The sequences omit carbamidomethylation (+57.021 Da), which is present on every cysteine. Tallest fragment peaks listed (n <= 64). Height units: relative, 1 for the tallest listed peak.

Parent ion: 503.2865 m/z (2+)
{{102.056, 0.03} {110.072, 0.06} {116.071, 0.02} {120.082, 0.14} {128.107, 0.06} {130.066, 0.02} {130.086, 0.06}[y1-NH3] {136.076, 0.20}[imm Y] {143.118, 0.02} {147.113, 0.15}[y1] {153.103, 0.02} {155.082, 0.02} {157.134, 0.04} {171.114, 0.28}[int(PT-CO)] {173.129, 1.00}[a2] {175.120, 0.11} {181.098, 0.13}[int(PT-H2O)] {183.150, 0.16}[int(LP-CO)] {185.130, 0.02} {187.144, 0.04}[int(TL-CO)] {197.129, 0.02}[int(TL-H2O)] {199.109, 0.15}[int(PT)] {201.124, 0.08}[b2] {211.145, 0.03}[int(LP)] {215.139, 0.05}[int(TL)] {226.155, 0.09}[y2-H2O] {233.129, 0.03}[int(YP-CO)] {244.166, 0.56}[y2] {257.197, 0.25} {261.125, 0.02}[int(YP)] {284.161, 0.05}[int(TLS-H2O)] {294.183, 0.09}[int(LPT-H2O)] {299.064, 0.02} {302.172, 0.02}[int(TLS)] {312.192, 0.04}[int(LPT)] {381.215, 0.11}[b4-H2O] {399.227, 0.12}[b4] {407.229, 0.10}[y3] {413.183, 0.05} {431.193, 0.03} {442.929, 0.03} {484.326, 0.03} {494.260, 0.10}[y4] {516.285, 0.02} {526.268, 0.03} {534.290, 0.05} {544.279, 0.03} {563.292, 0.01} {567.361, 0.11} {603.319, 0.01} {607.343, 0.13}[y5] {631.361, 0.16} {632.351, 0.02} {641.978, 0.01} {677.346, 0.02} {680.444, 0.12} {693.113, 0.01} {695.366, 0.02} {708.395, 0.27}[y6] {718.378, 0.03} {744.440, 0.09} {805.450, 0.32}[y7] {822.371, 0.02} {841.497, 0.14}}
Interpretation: SLPTLSYPK
Probability: 99%
Mods: none
Calculated monoisotopic mass: 1004.5542 Da
Precursor mass error: +4.2 ppm
Matched intensity: 70%
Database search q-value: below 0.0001
Observed mass: 1004.558 Da

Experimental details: Conditions of this sample: material: cell pellet. Digestion was done with trypsin. Mass spectrometer used: Q Exactive.